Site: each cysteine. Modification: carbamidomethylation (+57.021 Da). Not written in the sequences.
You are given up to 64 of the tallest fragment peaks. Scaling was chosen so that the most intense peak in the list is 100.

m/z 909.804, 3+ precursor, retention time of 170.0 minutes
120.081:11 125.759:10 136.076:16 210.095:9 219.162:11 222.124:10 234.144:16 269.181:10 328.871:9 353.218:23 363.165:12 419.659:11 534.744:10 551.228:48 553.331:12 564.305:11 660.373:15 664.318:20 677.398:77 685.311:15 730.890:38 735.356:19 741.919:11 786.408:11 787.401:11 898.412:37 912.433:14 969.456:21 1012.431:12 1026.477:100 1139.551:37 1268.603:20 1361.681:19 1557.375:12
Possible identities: {"(pyro)-QKLPNLPGTSIDNVQLGAYAISDDSK": "confident"}
Elemental formula: C119H191N31O42; Calculated mass: 2726.3763 Da; Neutral mass: 2726.390 Da; Order not shown by the fragments: Q1-L3, P4-N5, P7-N13, S22-D24, S25-K26
Fragment annotation:
  136.076 imm(Y)
  222.124 b2-H2O+
  234.144 y2+
  353.218 b3+
  363.165 int. GAYA
  551.228 y5+
  564.305 b5+
  660.373 b6-NH3+
  664.318 y6+
  677.398 b6+
  730.890 b14++
  735.356 y7+
  786.408 b15-NH3++
  898.412 y8+
  969.456 y9+
  1026.477 y10+
  1139.551 y11+
  1361.681 b13+

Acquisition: Sampled organism(s): Physcomitrium patens. Sample conditions: material: protonema; treatment: high light; time: 1 h; mixed genotypes: wild type background (plastid roGFP2 sensor line) and gr1 knockout. Enzymatic digestion was performed using trypsin. Peptides were fragmented with HCD and the spectra were recorded on Q Exactive.